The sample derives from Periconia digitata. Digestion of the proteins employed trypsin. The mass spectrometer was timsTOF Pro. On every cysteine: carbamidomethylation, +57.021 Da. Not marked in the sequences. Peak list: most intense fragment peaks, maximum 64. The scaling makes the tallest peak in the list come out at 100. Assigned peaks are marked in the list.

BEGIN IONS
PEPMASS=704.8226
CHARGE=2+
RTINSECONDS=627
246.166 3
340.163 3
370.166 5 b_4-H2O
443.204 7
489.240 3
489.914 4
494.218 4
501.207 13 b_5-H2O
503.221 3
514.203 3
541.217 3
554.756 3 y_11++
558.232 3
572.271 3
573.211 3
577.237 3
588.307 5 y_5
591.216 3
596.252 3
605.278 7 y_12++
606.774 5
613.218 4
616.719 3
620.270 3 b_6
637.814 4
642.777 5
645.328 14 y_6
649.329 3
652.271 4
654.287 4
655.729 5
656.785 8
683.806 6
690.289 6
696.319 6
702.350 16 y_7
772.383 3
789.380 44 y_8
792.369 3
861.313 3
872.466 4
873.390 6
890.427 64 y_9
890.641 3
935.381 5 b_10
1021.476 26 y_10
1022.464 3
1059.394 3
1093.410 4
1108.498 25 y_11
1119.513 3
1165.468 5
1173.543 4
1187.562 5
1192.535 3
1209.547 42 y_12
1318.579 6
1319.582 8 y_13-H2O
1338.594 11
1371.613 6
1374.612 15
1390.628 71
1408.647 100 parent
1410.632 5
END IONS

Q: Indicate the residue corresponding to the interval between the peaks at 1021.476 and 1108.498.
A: The step is 87.022; serine (S) has residue mass 87.032 and matches it.

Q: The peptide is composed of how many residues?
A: Length: 14 residues.

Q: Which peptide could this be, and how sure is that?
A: AQTSMTSGGNGEIR
Probability: 0.99

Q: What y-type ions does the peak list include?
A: y5, y6, y7, y8, y9, y10, y11 and y12.

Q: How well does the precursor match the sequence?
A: Compared with the calculated m/z (704.8279), the error amounts to -7.5 ppm.